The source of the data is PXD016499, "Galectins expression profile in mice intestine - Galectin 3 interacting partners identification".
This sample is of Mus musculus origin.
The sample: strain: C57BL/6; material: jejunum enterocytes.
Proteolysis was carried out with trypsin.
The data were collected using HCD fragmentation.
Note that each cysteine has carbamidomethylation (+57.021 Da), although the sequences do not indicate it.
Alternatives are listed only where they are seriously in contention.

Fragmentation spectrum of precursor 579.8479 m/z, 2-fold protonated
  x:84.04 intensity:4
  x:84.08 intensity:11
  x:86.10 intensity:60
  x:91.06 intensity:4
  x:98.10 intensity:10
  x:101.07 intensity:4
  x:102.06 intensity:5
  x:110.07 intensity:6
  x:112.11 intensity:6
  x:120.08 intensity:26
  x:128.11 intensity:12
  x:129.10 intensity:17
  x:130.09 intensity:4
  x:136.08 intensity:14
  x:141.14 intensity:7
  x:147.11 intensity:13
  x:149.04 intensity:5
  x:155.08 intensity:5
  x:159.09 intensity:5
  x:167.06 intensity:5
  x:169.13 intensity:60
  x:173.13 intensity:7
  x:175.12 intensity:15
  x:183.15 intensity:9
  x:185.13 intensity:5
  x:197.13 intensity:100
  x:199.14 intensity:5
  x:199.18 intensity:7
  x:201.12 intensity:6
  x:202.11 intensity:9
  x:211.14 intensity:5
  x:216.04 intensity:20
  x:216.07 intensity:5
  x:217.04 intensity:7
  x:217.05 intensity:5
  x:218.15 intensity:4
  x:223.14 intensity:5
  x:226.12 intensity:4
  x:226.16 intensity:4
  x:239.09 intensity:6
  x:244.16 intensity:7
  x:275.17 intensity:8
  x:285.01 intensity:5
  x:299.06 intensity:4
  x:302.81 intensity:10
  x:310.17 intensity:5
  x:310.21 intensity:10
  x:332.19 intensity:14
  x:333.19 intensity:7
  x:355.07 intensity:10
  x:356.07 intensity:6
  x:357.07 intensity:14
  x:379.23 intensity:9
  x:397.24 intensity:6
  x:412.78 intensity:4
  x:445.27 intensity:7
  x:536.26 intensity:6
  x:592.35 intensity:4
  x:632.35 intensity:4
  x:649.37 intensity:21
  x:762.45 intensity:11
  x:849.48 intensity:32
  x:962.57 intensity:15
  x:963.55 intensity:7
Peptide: [Delta:H(2)C(2)]-VAISLGFLGGAK
Match probability: 0.85
Alternative assignments: n/a
PTMs: an acetaldehyde adduct on the N-terminus
Share of listed intensity explained: 61%
Backbone bonds with an ion: 10 of 11
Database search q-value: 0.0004
Neutral mass: 1157.681 Da
Interpreted peaks: 147.11: y1, 218.15: y2, 275.17: y3, 332.19: y4, 445.27: y5, 592.35: y6, 649.37: y7, 762.45: y8, 849.48: y9, 962.57: y10, 197.13: b2, 310.21: b3, 397.24: b4, 129.10: y1-H2O, 130.09: y1-NH3, 201.12: y2-NH3, 379.23: b4-H2O, 98.10: a1, 169.13: a2, 185.13: int(AI), 84.08: immonium K-NH3, 86.10: immonium L/I, 120.08: immonium F